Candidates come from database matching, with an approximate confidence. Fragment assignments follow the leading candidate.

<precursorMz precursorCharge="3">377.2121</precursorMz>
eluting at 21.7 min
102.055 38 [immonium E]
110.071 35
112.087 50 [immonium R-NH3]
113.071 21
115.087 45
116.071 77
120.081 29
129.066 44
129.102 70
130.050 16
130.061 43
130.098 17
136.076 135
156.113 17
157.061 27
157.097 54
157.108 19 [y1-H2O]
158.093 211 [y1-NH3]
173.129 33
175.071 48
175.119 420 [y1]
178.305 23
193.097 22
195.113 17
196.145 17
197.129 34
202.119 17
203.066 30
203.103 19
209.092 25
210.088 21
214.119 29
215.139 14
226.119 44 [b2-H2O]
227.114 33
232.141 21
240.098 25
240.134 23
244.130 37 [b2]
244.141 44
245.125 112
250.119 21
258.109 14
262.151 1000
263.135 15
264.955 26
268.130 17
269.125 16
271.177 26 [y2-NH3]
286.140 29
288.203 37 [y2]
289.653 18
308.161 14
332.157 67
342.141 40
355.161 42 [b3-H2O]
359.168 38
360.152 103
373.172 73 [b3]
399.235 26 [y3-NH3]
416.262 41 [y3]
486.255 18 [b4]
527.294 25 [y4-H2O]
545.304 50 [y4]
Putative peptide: DKEIVEQLR
Confidence: 99%
Modifications: none | Monoisotopic mass: 1128.6139 Da | Precursor error: +0.5 ppm | Matched intensity: 30% | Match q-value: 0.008 | Protein match: AAA+ ATPase domain-containing protein (O3P69_001483, A0AAW0UXR1) | Taxon: Scylla paramamosain | Measured neutral mass: 1128.614 Da

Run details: The sample derives from Scylla paramamosain. Digestion enzyme: trypsin. Instrument: Orbitrap Fusion Lumos; fragmentation: HCD.